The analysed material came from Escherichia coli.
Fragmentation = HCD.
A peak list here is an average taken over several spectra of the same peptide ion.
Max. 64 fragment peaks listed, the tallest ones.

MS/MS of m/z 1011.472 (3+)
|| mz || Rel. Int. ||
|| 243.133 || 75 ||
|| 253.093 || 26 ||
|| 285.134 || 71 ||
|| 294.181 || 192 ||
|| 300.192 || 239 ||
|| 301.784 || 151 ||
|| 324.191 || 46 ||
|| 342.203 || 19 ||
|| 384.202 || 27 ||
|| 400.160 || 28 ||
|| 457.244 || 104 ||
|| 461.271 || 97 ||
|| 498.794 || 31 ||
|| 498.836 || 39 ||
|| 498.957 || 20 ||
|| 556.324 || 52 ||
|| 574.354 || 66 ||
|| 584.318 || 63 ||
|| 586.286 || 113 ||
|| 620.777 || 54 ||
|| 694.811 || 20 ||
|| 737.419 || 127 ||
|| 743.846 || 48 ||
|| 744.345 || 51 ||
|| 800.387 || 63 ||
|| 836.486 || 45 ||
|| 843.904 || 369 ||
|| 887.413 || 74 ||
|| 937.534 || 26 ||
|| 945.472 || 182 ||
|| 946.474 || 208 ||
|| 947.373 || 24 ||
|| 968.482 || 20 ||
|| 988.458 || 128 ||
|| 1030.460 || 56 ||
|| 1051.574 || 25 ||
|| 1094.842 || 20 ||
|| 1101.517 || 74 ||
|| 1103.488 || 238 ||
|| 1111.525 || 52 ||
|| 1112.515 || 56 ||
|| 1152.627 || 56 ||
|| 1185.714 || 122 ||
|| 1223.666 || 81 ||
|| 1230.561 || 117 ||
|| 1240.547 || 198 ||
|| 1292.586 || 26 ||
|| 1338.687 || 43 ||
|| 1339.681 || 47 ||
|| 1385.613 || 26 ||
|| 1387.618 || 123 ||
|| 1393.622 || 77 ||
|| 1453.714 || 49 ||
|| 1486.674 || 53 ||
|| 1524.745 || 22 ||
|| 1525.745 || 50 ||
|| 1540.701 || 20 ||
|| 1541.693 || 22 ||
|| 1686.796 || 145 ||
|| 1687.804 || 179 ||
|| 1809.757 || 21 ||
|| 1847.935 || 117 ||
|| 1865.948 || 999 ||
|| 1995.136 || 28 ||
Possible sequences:
1) MKPNIHPEY[+79.9663]RTVVFHDTSVDEYFK - 0.55
2) MKPNIHPEYRT[+79.9663]VVFHDTSVDEYFK - 0.40
Assignments, assuming the first:
843.904: y14^2
300.192: int. TVV
1103.488: y9
1240.547: y10
294.181: y2
1687.804: y14+i
1686.796: y14
988.458: y8
1387.618: y11
586.286: y4
457.244: y3
887.413: y7
285.134: y4-NH3^2
584.318: b5
800.387: y6
620.777: y10^2
1486.674: y12
556.324: a5
744.345: y12^2+i
743.846: y12^2
400.160: int. FHD
384.202: int. VFH